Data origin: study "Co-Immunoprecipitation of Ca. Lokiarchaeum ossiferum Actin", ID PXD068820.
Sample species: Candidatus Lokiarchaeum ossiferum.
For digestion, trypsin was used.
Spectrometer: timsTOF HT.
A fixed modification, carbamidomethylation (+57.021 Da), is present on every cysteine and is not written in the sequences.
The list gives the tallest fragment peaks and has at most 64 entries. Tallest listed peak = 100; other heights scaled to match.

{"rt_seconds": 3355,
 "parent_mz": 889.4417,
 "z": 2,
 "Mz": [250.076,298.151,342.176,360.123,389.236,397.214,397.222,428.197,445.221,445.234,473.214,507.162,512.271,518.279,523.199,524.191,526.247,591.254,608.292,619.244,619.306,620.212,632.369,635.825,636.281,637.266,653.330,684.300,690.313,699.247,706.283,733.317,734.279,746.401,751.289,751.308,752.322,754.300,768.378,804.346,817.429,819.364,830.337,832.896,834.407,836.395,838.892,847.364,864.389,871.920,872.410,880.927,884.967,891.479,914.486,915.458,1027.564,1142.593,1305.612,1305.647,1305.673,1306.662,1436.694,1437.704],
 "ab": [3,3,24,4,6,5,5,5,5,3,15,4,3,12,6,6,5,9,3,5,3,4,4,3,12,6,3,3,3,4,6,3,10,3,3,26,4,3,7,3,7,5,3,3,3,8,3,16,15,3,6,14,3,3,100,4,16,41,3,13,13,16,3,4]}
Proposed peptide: INNMYDLPADIEELK
Reliability: secure, 99%
Alternative assignments: none in contention
PTMs: none
Molecular formula: C78H124N18O27S
Calculated monoisotopic mass: 1776.8604 Da
Error: +4.7 ppm
Bonds covered: 10 of 14
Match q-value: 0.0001
From protein: Chromosome partition protein Smc (NEF87_000731, A0ABY6HPH9)
Observed mass: 1776.869 Da
Order taken from the database: D10-I11, E13-K15
Fragment matches:
- y3, 389.236
- y4, 518.279
- y6, 746.401
- y7, 817.429
- y8, 914.486
- y9, 1027.564
- y10, 1142.593
- y11, 1305.647
- y11++, 653.330
- y12, 1436.694
- y14++, 832.896
- b3, 342.176
- b4, 473.214
- b5, 636.281
- b6, 751.308
- b7, 864.389
- b5-NH3, 619.244
- b6-NH3, 734.279
- b7-NH3, 847.364
- a4, 445.221
- a7, 836.395
- parent-NH3++, 880.927
- int(NNMY), 523.199
- int(PADIE), 526.247
- y12 M+1, 1437.704